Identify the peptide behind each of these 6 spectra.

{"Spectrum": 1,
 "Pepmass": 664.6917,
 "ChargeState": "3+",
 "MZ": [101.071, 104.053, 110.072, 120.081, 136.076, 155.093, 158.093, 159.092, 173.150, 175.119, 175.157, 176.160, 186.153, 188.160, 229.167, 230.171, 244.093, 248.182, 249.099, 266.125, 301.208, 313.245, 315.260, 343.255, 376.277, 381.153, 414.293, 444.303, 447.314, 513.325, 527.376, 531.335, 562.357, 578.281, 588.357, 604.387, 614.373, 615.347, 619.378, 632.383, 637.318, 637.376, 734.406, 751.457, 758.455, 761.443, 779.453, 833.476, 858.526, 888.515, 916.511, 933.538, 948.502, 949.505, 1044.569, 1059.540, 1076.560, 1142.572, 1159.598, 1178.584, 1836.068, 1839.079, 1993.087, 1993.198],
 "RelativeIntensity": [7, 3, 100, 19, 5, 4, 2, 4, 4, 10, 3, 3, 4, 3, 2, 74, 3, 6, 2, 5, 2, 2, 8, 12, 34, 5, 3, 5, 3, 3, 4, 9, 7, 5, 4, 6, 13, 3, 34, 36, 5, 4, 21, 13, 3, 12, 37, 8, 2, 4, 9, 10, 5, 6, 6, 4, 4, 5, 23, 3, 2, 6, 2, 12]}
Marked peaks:
| m/z | ion |
|---|---|
| 101.071 | imm Q |
| 110.072 | imm H |
| 120.081 | imm F |
| 159.092 | imm W |
| 230.171 | intact tag |
| 244.093 | internal-QD |
| 266.125 | internal-HQ |
| 315.260 | a1 |
| 343.255 | b1 |
| 376.277 | y1 |
| 381.153 | internal-HQD |
| 444.303 | b2 |
| 513.325 | b3-H2O |
| 531.335 | b3 |
| 562.357 | y2 |
| 604.387 | a4 |
| 614.373 | b4-H2O |
| 619.378 | y3 |
| 632.383 | b4 |
| 734.406 | y4 |
| 751.457 | a5 |
| 761.443 | b5-H2O |
| 779.453 | b5 |
| 833.476 | y5 |
| 888.515 | a6 |
| 916.511 | b6 |
| 948.502 | y6 |
| 1044.569 | b7 |
| 1059.540 | y7-NH3 |
| 1076.560 | y7 |
| 1142.572 | b8-NH3 |
| 1159.598 | b8 |
Match: [TMT6plex]-ITSTFHQDVDGWK[TMT6plex] 99%
Modified residues: a TMT 6/10/11-plex tag on the N-terminus and a TMT 6/10/11-plex tag on K13 | Species: Homo sapiens

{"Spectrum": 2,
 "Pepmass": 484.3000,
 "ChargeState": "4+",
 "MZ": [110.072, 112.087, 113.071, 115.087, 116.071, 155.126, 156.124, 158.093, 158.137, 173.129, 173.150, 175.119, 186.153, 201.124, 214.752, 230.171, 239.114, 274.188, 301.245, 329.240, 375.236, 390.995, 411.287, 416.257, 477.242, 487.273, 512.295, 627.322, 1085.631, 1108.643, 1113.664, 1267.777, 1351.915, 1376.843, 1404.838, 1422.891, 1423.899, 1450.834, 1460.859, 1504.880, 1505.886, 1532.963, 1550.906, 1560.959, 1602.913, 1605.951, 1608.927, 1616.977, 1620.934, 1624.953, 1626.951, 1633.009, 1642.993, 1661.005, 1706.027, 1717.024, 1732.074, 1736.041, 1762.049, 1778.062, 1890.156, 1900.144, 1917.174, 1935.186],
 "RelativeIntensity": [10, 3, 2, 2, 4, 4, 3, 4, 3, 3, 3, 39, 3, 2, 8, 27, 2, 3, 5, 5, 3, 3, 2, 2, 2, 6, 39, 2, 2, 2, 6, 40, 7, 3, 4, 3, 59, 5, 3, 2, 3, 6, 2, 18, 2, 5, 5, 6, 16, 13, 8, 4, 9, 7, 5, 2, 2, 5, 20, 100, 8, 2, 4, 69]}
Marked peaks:
| m/z | ion |
|---|---|
| 110.072 | imm H |
| 112.087 | imm R-NH3 |
| 158.093 | y1-NH3 |
| 175.119 | y1 |
| 230.171 | intact tag |
| 274.188 | y2 |
| 301.245 | a1 |
| 329.240 | b1 |
| 375.236 | y3 |
| 512.295 | y4 |
| 627.322 | y5 |
| 1085.631 | y7 |
| 1422.891 | b6 |
| 1605.951 | y9 |
| 1633.009 | a8 |
| 1642.993 | b8-H2O |
| 1661.005 | b8 |
Match: [TMT6plex]-VK[TMT6plex]YTK[TMT6plex]DHTVR 99%
Modified residues: a TMT 6/10/11-plex tag on the N-terminus, a TMT 6/10/11-plex tag on K2 and a TMT 6/10/11-plex tag on K5 | Species: Homo sapiens

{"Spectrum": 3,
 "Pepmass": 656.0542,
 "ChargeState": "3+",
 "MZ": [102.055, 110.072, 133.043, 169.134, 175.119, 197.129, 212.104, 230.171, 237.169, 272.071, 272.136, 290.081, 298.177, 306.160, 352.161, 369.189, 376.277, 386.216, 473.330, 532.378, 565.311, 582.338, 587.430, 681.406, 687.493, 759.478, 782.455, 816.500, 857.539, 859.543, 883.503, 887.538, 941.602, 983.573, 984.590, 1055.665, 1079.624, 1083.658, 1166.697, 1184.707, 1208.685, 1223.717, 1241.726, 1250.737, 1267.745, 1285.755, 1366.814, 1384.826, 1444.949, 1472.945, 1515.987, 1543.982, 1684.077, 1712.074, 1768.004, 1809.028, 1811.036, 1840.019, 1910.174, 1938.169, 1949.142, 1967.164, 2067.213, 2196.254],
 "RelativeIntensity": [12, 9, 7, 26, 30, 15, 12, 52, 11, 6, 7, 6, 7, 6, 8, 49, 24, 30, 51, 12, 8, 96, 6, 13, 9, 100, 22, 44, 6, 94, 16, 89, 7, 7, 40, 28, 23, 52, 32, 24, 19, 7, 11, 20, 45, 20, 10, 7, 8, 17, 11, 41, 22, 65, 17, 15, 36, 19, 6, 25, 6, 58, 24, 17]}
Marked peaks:
| m/z | ion |
|---|---|
| 169.134 | internal-PV-CO |
| 175.119 | y1 |
| 197.129 | internal-PV |
| 212.104 | internal-PN |
| 230.171 | intact tag |
| 272.136 | y2-NH3 |
| 298.177 | internal-PVT |
| 369.189 | y3-NH3 |
| 386.216 | y3 |
| 565.311 | y5-NH3 |
| 582.338 | y5 |
| 587.430 | b1 |
| 681.406 | y6 |
| 759.478 | b3 |
| 782.455 | y7 |
| 816.500 | b4 |
| 859.543 | a5 |
| 883.503 | y8 |
| 887.538 | b5 |
| 984.590 | b6 |
| 1055.665 | a7 |
| 1079.624 | y10 |
| 1083.658 | b7 |
| 1166.697 | b8-H2O |
| 1184.707 | b8 |
| 1267.745 | b9-H2O |
| 1285.755 | b9 |
| 1366.814 | b10-H2O |
| 1384.826 | b10 |
Match: [TMT6plex]-K[TMT6plex]GDGAPVTTVPVPNR 99%
Modified residues: a TMT 6/10/11-plex tag on the N-terminus and a TMT 6/10/11-plex tag on K1 | Species: Homo sapiens

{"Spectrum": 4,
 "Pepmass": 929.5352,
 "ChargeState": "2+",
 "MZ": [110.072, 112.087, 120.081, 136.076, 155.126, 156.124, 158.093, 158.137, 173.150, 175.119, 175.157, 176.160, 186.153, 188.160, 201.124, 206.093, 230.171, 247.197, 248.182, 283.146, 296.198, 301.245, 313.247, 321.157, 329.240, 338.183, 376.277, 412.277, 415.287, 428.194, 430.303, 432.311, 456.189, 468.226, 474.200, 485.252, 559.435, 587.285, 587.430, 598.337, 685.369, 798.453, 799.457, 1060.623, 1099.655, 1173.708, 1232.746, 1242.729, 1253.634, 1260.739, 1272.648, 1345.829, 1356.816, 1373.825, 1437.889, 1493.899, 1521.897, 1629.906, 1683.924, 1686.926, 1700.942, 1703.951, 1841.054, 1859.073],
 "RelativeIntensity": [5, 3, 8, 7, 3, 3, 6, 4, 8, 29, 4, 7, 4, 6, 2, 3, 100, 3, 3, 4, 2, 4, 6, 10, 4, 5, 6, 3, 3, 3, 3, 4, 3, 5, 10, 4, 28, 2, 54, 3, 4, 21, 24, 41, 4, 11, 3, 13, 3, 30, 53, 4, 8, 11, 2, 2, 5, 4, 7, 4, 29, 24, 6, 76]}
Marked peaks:
| m/z | ion |
|---|---|
| 112.087 | imm R-NH3 |
| 120.081 | imm F |
| 136.076 | imm Y |
| 158.093 | y1-NH3 |
| 175.119 | y1 |
| 201.124 | internal-IS |
| 230.171 | intact tag |
| 321.157 | y2-NH3 |
| 338.183 | y2 |
| 468.226 | y3-NH3 |
| 474.200 | internal-PGGFD |
| 485.252 | y3 |
| 559.435 | a1 |
| 587.285 | internal-PGGFDI |
| 587.430 | b1 |
| 598.337 | y4 |
| 685.369 | y5 |
| 798.453 | y6 |
| 1060.623 | b6 |
| 1173.708 | b7 |
| 1232.746 | a8 |
| 1242.729 | b8-H2O |
| 1253.634 | y11-H2O |
| 1260.739 | b8 |
| 1345.829 | a9 |
| 1373.825 | b9 |
Match: [TMT6plex]-K[TMT6plex]PGGFDISLFYR 99%
Modified residues: a TMT 6/10/11-plex tag on the N-terminus and a TMT 6/10/11-plex tag on K1 | Species: Homo sapiens

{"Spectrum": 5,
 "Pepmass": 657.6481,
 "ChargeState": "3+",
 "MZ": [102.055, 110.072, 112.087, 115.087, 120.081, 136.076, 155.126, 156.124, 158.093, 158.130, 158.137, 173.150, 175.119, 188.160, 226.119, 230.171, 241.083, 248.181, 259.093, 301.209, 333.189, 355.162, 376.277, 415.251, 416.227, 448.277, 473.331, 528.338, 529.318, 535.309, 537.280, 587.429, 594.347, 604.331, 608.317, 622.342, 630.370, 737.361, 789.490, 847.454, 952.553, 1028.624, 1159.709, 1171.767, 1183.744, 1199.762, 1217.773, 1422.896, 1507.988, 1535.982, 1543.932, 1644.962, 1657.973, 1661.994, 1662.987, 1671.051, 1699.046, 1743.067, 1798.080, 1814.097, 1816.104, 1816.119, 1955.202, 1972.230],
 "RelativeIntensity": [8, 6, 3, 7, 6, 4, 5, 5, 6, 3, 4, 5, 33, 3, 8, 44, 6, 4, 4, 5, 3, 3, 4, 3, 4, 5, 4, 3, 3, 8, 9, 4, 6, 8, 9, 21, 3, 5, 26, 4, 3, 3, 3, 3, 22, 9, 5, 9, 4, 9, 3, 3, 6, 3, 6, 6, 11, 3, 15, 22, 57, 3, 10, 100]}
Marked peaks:
| m/z | ion |
|---|---|
| 102.055 | imm E |
| 112.087 | imm R-NH3 |
| 120.081 | imm F |
| 158.093 | y1-NH3 |
| 175.119 | y1 |
| 230.171 | intact tag |
| 301.209 | b1 |
| 333.189 | y3 |
| 448.277 | b2 |
| 535.309 | b3 |
| 537.280 | y5 |
| 594.347 | a4 |
| 604.331 | b4-H2O |
| 608.317 | y6 |
| 622.342 | b4 |
| 737.361 | y7 |
| 847.454 | b6 |
Match: [TMT6plex]-AFSSPQEEEEAGFTGR 99%
Modified residues: a TMT 6/10/11-plex tag on the N-terminus | Species: Homo sapiens

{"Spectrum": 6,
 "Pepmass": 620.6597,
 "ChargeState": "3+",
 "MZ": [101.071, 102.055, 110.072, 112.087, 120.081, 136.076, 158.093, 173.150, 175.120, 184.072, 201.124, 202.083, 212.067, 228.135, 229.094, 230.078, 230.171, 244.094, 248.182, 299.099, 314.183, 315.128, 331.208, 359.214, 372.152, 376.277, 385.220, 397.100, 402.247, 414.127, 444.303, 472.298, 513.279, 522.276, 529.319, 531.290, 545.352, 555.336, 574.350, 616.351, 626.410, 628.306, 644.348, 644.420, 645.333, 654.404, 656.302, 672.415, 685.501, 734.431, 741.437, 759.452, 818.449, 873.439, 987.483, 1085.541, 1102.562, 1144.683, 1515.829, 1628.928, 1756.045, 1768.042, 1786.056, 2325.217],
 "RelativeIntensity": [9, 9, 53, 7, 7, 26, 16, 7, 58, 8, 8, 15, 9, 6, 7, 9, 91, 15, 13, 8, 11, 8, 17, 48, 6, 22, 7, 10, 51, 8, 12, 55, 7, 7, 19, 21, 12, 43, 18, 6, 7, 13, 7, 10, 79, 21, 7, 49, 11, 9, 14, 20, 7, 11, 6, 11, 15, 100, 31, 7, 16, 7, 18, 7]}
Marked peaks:
| m/z | ion |
|---|---|
| 102.055 | imm E |
| 112.087 | imm R-NH3 |
| 158.093 | y1-NH3 |
| 175.120 | y1 |
| 184.072 | internal-SN-H2O |
| 201.124 | internal-TV |
| 202.083 | internal-SN |
| 228.135 | internal-IN |
| 229.094 | internal-NN |
| 230.078 | internal-ND |
| 230.171 | intact tag |
| 244.094 | internal-NE |
| 314.183 | y3-NH3 |
| 315.128 | internal-NEA |
| 331.208 | y3 |
| 359.214 | b1 |
| 372.152 | internal-NEAG |
| 385.220 | y4-NH3 |
| 402.247 | y4 |
| 444.303 | a2 |
| 472.298 | b2 |
| 513.279 | y5-H2O |
| 531.290 | y5 |
| 545.352 | a3 |
| 555.336 | b3-H2O |
| 628.306 | y6-NH3 |
| 644.420 | a4 |
| 645.333 | y6 |
| 654.404 | b4-H2O |
| 672.415 | b4 |
| 741.437 | b5-H2O |
| 759.452 | b5 |
| 873.439 | y8 |
| 987.483 | y9 |
| 1085.541 | b8-NH3 |
| 1102.562 | b8 |
Match: [TMT6plex]-ELTVSNNDINEAGVR 99%
Modified residues: a TMT 6/10/11-plex tag on the N-terminus | Species: Homo sapiens

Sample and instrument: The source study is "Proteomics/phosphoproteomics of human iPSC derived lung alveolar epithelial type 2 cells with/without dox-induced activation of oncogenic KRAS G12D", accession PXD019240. The analysed material came from Homo sapiens. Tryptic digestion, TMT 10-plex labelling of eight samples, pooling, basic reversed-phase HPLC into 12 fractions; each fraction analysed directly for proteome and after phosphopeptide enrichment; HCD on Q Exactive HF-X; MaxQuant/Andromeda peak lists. Digestion: trypsin. Run on Q Exactive HF-X. Peaks come from MaxQuant's processed lists, in which most multiply charged fragments are given as 1+.